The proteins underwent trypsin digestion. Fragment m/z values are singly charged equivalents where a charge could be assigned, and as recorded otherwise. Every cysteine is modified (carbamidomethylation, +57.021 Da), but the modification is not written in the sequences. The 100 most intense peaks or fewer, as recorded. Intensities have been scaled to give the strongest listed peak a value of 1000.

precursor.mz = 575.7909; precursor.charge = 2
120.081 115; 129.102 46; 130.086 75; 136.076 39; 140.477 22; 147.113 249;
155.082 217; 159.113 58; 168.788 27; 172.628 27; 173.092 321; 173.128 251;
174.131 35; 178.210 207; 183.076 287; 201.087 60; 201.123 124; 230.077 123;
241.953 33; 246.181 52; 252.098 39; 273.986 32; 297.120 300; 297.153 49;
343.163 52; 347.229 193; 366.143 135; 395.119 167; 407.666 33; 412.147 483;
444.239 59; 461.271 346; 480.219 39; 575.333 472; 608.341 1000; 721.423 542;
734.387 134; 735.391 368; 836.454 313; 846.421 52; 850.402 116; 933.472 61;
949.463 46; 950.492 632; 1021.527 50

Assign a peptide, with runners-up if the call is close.
EANDLFNTVK [very strong, 99%]

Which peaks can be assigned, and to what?
147.113,y1
246.181,y2
347.229,y3
461.271,y4
608.341,y5
721.423,y6
836.454,y7
950.492,y8
1021.527,y9
201.087,b2
129.102,y1-H2O
130.086,y1-NH3
933.472,y8-NH3
183.076,b2-H2O
297.120,b3-H2O
412.147,b4-H2O
173.092,a2
173.128,TV-CO internal
201.123,TV internal
230.077,ND internal
343.163,NDL internal
120.081,immonium F
174.131,TV-CO internal 13C